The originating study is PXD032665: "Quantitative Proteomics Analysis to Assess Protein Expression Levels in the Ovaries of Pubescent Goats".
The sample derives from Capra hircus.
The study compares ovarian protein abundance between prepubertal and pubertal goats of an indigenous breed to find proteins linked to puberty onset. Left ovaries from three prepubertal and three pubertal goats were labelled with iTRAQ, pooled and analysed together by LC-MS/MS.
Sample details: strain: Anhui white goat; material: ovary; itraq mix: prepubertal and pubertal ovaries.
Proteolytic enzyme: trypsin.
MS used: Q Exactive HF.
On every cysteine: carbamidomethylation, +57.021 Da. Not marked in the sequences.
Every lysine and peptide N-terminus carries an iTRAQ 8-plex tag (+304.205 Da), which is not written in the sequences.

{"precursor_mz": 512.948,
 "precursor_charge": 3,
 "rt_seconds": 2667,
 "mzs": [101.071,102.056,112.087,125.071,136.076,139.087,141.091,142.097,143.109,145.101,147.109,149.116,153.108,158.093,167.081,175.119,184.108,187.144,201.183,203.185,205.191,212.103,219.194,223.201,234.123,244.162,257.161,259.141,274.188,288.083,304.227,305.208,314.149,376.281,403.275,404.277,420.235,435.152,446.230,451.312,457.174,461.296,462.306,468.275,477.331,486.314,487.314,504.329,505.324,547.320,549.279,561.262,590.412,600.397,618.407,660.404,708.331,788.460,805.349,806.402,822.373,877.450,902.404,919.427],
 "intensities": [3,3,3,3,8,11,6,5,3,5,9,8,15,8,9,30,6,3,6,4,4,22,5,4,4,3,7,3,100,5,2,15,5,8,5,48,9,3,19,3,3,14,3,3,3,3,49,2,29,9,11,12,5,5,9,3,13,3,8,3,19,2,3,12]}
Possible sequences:
1. VTLPNFDGDVR, probability 0.99
Molecular formula: C61[13C]7H109N18[15N]O21
Monoisotopic mass: 1535.8251 Da
Matched intensity: 66%
Backbone bonds with an ion: 9 of 10
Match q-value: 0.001
Residues the ladder does not order: G8-D9
Explained peaks: 175.119: y1, 274.188: y2, 446.230: y4, 561.262: y5, 708.331: y6, 822.373: y7, 919.427: y8, 404.277: b1, 505.324: b2, 618.407: b3, 158.093: y1-17, 257.161: y2-17, 805.349: y7-17, 902.404: y8-17, 487.314: b2-18, 600.397: b3-18, 376.281: a1, 477.331: a2, 590.412: a3, 184.108: PN-28 internal, 212.103: PN internal, 288.083: DGD internal, 435.152: FDGD internal, 112.087: immonium R-17